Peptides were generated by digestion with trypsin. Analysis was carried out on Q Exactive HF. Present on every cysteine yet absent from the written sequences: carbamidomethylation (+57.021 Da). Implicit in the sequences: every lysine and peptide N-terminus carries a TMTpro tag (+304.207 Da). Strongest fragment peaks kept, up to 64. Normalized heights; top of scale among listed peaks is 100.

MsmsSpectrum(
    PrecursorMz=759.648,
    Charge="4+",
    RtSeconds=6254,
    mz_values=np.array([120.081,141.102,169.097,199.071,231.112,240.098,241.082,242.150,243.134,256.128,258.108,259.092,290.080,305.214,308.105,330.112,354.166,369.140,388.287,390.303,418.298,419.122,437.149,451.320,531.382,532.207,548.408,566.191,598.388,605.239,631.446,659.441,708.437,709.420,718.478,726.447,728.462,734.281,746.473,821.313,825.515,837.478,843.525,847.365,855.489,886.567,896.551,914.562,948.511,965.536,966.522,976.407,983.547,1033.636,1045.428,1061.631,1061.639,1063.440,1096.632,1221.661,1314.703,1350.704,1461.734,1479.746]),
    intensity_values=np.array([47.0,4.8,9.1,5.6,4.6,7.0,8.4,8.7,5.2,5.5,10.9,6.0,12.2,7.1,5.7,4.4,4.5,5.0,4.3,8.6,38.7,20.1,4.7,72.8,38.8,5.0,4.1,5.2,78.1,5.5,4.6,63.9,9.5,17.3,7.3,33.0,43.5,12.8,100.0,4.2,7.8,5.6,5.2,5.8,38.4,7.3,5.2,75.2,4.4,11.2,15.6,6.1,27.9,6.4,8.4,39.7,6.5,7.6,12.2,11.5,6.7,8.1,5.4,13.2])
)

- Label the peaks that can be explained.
  imm F = 120.081 | internal PA-CO = 141.102 | internal PA = 169.097 | internal QE-H2O = 240.098 | internal EE-H2O = 241.082 | internal LQ = 242.150 | internal EL = 243.134 | internal SPA = 256.128 | internal QE = 258.108 | internal EE = 259.092 | internal CE = 290.080 | cleaved tag = 305.214 | internal FC = 308.105 | a1 = 390.303 | b1 = 418.298 | internal CEE = 419.122 | internal FCE = 437.149 | y1 = 451.320 | b2 = 531.382 | internal CEEL = 532.207 | internal FCEE = 566.191 | y2 = 598.388 | internal PAFCE = 605.239 | a3 = 631.446 | b3 = 659.441 | y3-H2O = 708.437 | y3-NH3 = 709.420 | a4 = 718.478 | y3 = 726.447 | b4-H2O = 728.462 | internal PAFCEE = 734.281 | b4 = 746.473 | b5-H2O = 825.515 | y4-H2O = 837.478 | b5 = 843.525 | y4 = 855.489 | a6 = 886.567 | b6-H2O = 896.551 | b6 = 914.562 | y5-H2O = 965.536 | y5-NH3 = 966.522 | y5 = 983.547 | a7 = 1033.636 | b7 = 1061.631 | y6 = 1096.632 | b8 = 1221.661 | y8 = 1314.703 | b9 = 1350.704 | b10-H2O = 1461.734 | b10 = 1479.746

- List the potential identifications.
  ILQSPAFCEELESMIQEQFK
Estimated confidence: 0.99

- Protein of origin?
  Alpha-adducin (Add1, Q63028), residues 61 to 80.

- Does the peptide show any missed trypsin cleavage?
  Missed cleavages: none.

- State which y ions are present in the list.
  y1, y2, y3, y4, y5, y6 and y8.